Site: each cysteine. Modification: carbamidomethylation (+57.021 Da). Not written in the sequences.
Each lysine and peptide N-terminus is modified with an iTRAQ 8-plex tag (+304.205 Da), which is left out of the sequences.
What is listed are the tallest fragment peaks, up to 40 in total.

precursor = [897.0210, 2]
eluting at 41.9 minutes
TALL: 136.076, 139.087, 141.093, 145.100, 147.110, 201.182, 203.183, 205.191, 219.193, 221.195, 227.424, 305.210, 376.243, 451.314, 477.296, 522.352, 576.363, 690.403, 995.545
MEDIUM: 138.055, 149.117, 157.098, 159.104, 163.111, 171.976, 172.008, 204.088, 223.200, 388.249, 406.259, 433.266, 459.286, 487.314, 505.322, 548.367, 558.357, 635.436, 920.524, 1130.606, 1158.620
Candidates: {"ATVNTFGYIAK": "99%"}
PTMs: only the fixed ones | Precursor mass error: -3.9 ppm | Bond coverage: 8 of 10 | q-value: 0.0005
Labelled peaks: 136.076 (imm. Y), 305.210 (tag ion), 376.243 (b1), 451.314 (y1), 459.286 (b2-H2O), 477.296 (b2), 505.322 (y2-NH3), 522.352 (y2), 548.367 (a3), 558.357 (b3-H2O), 576.363 (b3), 635.436 (y3), 690.403 (b4), 920.524 (b6-H2O), 995.545 (b7), 1130.606 (a8), 1158.620 (b8)

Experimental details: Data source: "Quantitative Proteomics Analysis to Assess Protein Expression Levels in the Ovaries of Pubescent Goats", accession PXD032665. The sample analysed here came from Capra hircus. Sample conditions: strain: Anhui white goat; material: ovary; itraq mix: prepubertal and pubertal ovaries. Proteins were digested with trypsin. Instrument | Q Exactive HF.